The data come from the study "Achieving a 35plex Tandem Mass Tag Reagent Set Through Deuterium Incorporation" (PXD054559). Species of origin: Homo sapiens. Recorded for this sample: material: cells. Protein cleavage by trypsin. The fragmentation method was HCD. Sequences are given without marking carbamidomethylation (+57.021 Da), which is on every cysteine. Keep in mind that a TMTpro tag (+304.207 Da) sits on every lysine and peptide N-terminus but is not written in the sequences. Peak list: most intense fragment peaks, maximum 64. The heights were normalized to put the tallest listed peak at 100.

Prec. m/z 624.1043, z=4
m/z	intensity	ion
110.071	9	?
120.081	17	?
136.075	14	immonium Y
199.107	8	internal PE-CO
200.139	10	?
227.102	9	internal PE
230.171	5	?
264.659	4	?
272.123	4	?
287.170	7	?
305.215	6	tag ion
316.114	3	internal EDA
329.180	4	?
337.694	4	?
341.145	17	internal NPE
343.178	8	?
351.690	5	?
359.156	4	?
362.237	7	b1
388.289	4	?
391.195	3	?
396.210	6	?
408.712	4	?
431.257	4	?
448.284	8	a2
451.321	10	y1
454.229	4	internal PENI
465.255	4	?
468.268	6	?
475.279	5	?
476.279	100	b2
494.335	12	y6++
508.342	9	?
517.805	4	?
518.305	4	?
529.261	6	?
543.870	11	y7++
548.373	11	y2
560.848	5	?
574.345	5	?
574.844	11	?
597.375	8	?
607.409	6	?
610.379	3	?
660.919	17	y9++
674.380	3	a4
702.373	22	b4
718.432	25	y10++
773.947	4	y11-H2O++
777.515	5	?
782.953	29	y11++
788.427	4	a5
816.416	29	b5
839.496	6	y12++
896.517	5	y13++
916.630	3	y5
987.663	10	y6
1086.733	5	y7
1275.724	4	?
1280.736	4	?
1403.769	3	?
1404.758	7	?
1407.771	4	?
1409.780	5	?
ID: GNPENIEDAYVAVIRPK
Confidence: high, 99%
Alternatives: -
PTMs: only the fixed ones; Explained intensity: 65%; Cleavages seen: 12 of 16; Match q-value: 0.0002; Protein match: Krev interaction trapped protein 1 (KRIT1, O00522); Location: 2-18; Species: Homo sapiens